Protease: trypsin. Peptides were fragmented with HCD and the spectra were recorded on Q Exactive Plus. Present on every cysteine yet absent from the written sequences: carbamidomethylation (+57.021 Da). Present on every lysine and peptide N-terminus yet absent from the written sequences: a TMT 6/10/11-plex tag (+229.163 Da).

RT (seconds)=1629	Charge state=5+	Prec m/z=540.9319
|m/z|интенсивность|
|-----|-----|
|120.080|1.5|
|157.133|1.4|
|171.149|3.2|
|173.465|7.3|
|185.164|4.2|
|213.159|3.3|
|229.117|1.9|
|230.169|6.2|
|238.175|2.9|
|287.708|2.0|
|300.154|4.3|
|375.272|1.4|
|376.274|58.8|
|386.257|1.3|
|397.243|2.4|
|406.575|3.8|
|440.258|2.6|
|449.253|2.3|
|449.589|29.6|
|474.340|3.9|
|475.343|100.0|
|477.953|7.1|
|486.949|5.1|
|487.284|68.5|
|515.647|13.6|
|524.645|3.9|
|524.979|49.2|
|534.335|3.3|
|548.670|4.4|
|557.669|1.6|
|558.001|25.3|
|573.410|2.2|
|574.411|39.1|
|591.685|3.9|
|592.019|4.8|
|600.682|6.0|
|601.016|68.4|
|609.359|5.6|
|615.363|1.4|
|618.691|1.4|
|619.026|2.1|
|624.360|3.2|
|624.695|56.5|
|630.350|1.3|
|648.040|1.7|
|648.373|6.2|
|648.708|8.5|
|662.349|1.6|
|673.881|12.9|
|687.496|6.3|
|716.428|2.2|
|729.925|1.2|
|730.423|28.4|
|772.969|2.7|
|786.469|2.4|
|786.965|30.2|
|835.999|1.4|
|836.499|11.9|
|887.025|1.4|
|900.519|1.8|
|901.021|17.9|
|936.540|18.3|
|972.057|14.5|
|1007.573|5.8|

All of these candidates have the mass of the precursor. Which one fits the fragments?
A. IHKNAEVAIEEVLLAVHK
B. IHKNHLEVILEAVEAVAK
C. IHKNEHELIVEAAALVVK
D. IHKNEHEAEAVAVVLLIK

IHKNEHELIVEAAALVVK, candidate C. Matches (b and y ions) = 1 for A, 1 for B, 23 for C and 5 for D.

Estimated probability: 0.99
Peaks accounted for: {"IV-28 internal": 185.164, "IV internal": 213.159, "VE internal": 229.117, "cleaved tag": 230.169, "y2^2": 238.175, "y3^2": 287.708, "VEA internal": 300.154, "y1": 376.274, "b6^3": 406.575, "b7^3": 449.589, "y2": 475.343, "b8^3": 487.284, "b9^3": 524.979, "b10^3": 558.001, "y3": 574.411, "b11^3": 601.016, "b6^2": 609.359, "b12^3": 624.695, "b13^3": 648.373, "b13^3 13C": 648.708, "b7^2": 673.881, "y4": 687.496, "b8^2": 730.423, "b9^2": 786.965, "b10^2": 836.499, "b11^2": 901.021, "b12^2": 936.540, "b13^2": 972.057, "b14^2": 1007.573}